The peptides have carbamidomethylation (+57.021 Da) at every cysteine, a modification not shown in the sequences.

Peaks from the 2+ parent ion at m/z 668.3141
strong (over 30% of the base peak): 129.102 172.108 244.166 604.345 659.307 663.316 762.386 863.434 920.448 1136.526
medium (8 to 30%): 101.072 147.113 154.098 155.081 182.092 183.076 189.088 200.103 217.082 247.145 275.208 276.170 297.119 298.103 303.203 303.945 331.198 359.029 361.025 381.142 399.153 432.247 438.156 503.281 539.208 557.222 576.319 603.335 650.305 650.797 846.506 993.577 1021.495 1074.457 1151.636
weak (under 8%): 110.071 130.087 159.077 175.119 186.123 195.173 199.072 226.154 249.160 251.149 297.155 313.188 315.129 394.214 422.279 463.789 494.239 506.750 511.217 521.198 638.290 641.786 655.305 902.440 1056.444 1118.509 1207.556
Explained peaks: 147.11 y1; 244.17 y2; 331.20 y3; 432.25 y4; 503.28 y5; 663.32 y6; 762.39 y7; 863.43 y8; 920.45 y9; 1021.50 y10; 1136.53 y11; 1207.56 y12; 200.10 b2; 315.13 b3; 129.10 y1-H2O; 130.09 y1-NH3; 226.15 y2-H2O; 313.19 y3-H2O; 902.44 y9-H2O; 1118.51 y11-H2O; 182.09 b2-H2O; 183.08 b2-NH3; 297.12 b3-H2O; 298.10 b3-NH3; 399.15 b4-NH3; 557.22 b6-NH3; 655.31 b7-H2O; 1074.46 b11-H2O; 101.07 a1; 172.11 a2; 659.31 precursor-H2O++; 159.08 int TG; 189.09 int TS; 199.07 int DT-H2O; 217.08 int DT
Assignment: QADTGTVCATSPK, near certain
Modifications: only the fixed ones | Elemental formula: C53H90N16O22S | Theoretical neutral mass: 1334.6136 Da | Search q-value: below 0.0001 | From protein: Obscurin (Obscn, A2AAJ9) | Residues: 3053-3065 | Organism: Mus musculus | Stretches of unproven order: none

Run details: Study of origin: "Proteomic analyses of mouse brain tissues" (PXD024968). The sample was taken from Mus musculus. Peptides were generated by digestion with trypsin. MS instrument: Q Exactive HF | fragmentation: HCD.